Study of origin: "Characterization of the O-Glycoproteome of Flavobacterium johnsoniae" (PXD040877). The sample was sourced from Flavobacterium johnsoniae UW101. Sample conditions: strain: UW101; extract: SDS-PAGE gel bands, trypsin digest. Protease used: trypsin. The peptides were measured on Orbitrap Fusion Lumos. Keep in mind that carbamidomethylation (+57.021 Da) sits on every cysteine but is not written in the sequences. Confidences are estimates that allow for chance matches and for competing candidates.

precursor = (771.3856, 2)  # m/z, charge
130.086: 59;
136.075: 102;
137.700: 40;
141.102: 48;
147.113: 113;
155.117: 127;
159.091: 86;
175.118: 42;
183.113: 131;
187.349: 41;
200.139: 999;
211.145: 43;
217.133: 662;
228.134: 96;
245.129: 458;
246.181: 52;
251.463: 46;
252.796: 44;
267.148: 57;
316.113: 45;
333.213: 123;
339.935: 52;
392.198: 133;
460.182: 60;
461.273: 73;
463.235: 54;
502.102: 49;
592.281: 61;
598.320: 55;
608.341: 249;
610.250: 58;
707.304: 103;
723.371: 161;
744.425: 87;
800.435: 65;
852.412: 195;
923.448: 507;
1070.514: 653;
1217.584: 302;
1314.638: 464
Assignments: 147.113 = y1 +K | 246.181 = y2 +V | 333.213 = y3 +S | 461.273 = y4 +Q | 608.341 = y5 +F | 723.371 = y6 +D | 852.412 = y7 +E | 923.448 = y8 +A | 1070.514 = y9 +F | 1217.584 = y10 +F | 1314.638 = y11 +P | 228.134 = b2 +NI | 130.086 = y1-NH3 | 200.139 = a2 | 211.145 = internal IP | 217.133 = internal PF-CO | 245.129 = internal PF | 316.113 = internal AED | 392.198 = internal PFF | 463.235 = internal PFFA | 592.281 = internal PFFAE | 707.304 = internal PFFAED
Top candidate: NIPFFAEDFQSVK (prob. 99%)
Modifications: none; Chemical formula: C73H104N16O21; Theoretical neutral mass: 1540.7562 Da; Error: +0.3 ppm; Intensity explained: 82%; Bond coverage: 11 of 12; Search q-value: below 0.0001; Source protein: Hypothetical lipoprotein (Fjoh_1169, A5FKR1); Location: 276-288; Stretches of unproven order: N1-I2